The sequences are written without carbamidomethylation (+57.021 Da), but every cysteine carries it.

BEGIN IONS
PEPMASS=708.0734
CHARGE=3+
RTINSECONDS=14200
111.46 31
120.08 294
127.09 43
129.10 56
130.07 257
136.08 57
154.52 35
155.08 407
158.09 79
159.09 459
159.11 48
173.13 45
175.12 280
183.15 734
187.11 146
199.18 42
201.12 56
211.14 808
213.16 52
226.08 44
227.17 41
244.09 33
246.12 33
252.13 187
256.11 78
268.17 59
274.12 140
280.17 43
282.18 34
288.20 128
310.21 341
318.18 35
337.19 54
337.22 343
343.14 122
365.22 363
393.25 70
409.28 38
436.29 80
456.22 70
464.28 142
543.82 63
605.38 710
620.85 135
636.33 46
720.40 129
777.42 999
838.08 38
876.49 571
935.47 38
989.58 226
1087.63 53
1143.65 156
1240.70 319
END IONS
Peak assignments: 175.12 y1, 288.20 y2, 605.38 y5, 720.40 y6, 777.42 y7, 876.49 y8, 989.58 y9, 543.82 y10^2+, 1143.65 y11, 1240.70 y12, 620.85 y12^2+, 187.11 b2, 158.09 y1-NH3, 159.11 a2, 127.09 PG-CO internal, 155.08 PG internal, 173.13 SL-CO internal, 183.15 LP-CO internal, 199.18 LL-CO internal, 201.12 SL internal, 211.14 LP internal, 213.16 LV internal, 227.17 LL internal, 246.12 SW-CO internal, 252.13 PGP internal, 256.11 SW-H2O internal, 268.17 GPL internal, 274.12 SW internal, 310.21 PLV internal, 318.18 GFL internal, 365.22 PGPL internal, 464.28 PLVPG internal, 120.08 imm F, 159.09 imm W
Leading candidate: VSWSLPLVPGPLVGDGFLLR (almost certain)
Mods: none; Monoisotopic mass: 2121.1986 Da; Share of listed intensity explained: 84%; Source protein: Tyrosine-protein kinase receptor Tie-1 (TIE1, P35590); Protein's organism: Homo sapiens; Measured neutral mass: 2121.198 Da

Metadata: Sample origin: Homo sapiens. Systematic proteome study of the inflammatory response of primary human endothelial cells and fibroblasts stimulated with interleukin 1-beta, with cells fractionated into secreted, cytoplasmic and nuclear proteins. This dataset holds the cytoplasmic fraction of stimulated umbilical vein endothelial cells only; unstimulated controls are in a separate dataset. Sample conditions: strain: HUVEC (primary human umbilical vein endothelial cells); material: endothelial cells; treatment: interleukin 1-beta; extract: cytoplasmic fraction; method: Q Exactive, data-dependent acquisition, label-free. Digestion enzyme: trypsin. The experiment used HCD for fragmentation.